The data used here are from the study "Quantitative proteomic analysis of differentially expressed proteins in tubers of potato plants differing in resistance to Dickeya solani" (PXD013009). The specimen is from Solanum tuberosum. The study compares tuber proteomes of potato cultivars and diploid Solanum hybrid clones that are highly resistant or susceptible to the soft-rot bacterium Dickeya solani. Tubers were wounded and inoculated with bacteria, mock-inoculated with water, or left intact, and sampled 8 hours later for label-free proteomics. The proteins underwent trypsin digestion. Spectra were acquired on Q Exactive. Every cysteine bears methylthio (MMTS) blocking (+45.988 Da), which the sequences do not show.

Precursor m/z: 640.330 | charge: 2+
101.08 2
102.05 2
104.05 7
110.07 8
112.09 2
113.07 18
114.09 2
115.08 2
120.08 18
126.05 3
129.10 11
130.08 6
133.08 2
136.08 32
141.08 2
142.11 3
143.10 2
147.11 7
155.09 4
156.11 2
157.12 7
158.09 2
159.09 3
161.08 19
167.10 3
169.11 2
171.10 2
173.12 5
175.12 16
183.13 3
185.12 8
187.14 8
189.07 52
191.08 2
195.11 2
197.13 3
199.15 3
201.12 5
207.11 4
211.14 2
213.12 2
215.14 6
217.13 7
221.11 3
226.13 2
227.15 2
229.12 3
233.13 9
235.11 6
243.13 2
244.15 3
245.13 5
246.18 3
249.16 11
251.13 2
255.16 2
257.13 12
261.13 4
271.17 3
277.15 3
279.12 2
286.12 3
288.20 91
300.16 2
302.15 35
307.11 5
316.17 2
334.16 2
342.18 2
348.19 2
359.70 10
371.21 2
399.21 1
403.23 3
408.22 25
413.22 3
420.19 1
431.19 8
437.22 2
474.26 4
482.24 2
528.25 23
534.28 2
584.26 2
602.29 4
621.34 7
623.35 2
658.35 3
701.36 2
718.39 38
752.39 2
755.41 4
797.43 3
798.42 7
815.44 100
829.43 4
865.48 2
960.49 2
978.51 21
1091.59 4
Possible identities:
- GMIYPPFADIR (99%)
Modified residues: none
Explained intensity: 68%
Cleavages seen: 8 of 10
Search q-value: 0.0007
Labelled peaks: imm(M) 104.05 | imm(R-NH3) 112.09 | imm(F) 120.08 | imm(Y) 136.08 | a2 161.08 | y1 175.12 | b2 189.07 | int. YP-CO 233.13 | int. MI 245.13 | int. YP 261.13 | y2-NH3 271.17 | y2 288.20 | int. ADI 300.16 | b3 302.15 | int. PFA 316.17 | y6(2+) 359.70 | y3 403.23 | y7(2+) 408.22 | int. PFAD 431.19 | int. PPFAD 528.25 | y5 621.34 | y6-NH3 701.36 | y6 718.39 | y7-H2O 797.43 | y7-NH3 798.42 | y7 815.44 | y8-H2O 960.49 | y8 978.51 | y9 1091.59